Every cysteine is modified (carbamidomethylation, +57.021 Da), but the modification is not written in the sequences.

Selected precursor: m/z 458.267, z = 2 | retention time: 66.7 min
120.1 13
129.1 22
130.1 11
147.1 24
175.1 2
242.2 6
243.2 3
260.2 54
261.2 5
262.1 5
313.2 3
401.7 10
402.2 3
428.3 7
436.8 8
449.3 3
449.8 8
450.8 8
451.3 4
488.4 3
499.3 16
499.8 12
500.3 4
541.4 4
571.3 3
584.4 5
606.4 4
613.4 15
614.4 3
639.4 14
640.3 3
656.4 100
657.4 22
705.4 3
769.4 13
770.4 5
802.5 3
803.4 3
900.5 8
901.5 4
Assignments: none made
Matches: none found

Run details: The sample under study is from Homo sapiens. Digestion of the proteins employed trypsin. Measured on Orbitrap Fusion Lumos (HCD). Fragment masses are of low resolution, good to about 0.5 m/z.